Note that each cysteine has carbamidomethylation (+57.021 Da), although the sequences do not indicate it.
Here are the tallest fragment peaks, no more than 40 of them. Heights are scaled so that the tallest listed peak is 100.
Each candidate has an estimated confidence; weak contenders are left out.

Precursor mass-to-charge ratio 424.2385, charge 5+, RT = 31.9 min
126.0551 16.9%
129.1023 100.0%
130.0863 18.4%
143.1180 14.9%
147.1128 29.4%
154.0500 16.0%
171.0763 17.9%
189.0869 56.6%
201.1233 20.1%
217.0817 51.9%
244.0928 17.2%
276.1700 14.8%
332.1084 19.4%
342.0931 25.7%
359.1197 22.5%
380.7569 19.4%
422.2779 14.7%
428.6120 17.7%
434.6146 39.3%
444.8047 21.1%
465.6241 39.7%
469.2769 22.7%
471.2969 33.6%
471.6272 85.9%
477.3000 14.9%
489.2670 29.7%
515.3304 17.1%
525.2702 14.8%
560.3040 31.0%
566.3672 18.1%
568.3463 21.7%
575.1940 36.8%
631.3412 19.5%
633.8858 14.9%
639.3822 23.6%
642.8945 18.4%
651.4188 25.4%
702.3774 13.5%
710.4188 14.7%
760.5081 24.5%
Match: SEDQDLQGLKDKPLKFKK (secure, 99%)
Elemental formula: C94H157N25O30
Matched intensity: 50%
Backbone bonds with an ion: 10 of 17
Species: Homo sapiens
Annotation:
129.10: y1-18
130.09: y1-17
147.11: y1
189.09: a2
217.08: b2
332.11: b3
359.12: internal-DQD
380.76: y6^2
422.28: y3
434.61: y11^3
444.80: y7^2
469.28: internal-KDKP
477.30: y12^3
566.37: y9^2
575.19: b5
651.42: y11^2
760.51: y6

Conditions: Taxon: Homo sapiens. Proteins were digested with trypsin. Fragmentation by HCD.